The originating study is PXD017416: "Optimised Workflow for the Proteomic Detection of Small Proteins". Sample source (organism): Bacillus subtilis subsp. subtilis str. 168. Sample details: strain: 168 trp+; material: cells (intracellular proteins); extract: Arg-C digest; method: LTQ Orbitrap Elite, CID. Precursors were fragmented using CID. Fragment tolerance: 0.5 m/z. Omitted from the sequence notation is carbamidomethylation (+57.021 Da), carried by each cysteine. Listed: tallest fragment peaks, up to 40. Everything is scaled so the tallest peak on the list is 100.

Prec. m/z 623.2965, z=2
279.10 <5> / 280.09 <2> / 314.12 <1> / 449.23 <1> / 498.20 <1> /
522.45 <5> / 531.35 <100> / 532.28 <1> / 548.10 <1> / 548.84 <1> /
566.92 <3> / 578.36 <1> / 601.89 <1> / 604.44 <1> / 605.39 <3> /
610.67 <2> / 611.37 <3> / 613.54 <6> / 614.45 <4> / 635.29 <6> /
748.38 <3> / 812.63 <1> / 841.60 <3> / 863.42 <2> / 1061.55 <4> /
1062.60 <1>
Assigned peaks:
| m/z | ion |
|---|---|
| 449.23 | y3 |
| 522.45 | y9-18^2+ |
| 531.35 | y9^2+ |
| 566.92 | y10^2+ |
| 578.36 | y4 |
| 611.37 | b6 |
| 635.29 | y5 |
| 748.38 | y6 |
| 863.42 | y7 |
| 1061.55 | y9 |
| 1062.60 | y9 iso1 |
Ranked matches:
* LAPTDLGENCR: 99%
PTMs: only the fixed ones | Elemental formula: C50H84N16O19S | Cleavages seen: 7 of 10 | Protein: Glutamine synthetase (glnA, P12425) | Species: Bacillus subtilis | Observed mass: 1244.578 Da